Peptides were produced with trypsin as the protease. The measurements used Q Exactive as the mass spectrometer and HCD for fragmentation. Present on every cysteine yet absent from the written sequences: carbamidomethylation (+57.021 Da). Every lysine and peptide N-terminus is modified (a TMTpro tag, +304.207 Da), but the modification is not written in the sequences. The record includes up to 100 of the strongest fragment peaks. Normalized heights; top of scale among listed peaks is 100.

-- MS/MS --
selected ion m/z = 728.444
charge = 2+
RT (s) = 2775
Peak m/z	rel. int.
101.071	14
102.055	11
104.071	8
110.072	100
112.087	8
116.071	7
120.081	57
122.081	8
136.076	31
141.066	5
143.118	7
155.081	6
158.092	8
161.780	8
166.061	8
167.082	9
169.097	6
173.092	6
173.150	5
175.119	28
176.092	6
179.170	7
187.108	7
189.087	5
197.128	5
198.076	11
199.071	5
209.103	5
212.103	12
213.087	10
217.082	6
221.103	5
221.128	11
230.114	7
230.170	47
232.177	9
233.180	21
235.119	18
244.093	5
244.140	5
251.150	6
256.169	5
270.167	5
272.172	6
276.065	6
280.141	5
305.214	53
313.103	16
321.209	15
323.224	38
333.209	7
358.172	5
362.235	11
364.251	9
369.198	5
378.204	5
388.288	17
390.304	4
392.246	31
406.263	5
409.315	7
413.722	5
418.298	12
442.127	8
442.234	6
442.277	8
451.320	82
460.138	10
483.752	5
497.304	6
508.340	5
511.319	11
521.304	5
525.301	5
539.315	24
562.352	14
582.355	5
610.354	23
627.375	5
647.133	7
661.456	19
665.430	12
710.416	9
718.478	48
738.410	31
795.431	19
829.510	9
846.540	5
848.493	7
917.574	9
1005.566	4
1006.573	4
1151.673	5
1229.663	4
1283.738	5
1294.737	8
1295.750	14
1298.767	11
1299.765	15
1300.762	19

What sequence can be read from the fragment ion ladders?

Precursor m/z 728.444, charge 2+, neutral mass 1454.873 Da.

y series, read from the C-terminus, starting from water plus a proton (19.018):
y1 451.320: +432.302 = K(+304.21)
y3 661.456: +210.136 = a gap, perhaps L/I + P
y4 718.478: +57.022 = G
y5 846.540: +128.062 = Q
y6 917.574: +71.034 = A
Whole peptide (MH+) minus the last y ion: 538.31 = a gap, perhaps A + Y, or F + S, or H + P, after taking off the terminal +304.21

b ions: N-terminus first, starting mass one proton (1.007):
b1 392.246: +391.239 = S with the terminal +304.21
b2 539.315: +147.069 = F
b3 610.354: +71.039 = A
b4 738.410: +128.056 = Q
b5 795.431: +57.021 = G
b7 1005.566: +210.135 = a gap, perhaps L/I + P
From: last b ion; to: whole peptide (MH+ - H2O); difference: 432.30 = K(+304.21)

Partial sequence: SFAQG[210.135]K.

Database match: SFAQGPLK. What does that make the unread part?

210.135 = PL (calculated 210.137)
Calculated mass 1454.874 Da; observed 1454.873 Da.

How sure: very strong, 99%
Assignments: 451.320: y1, 120.081: imm(F), 305.214: whole tag, 718.478: y4, 738.410: b4, 392.246: b1, 539.315: b2, 610.354: b3, 661.456: y3, 795.431: b5, 101.071: imm(Q), 511.319: a2, 917.574: y6, 829.510: y5-17, 710.416: a4, 364.251: a1, 582.355: a3, 521.304: b2-18, 846.540: y5, 1006.573: b7 iso1, 1005.566: b7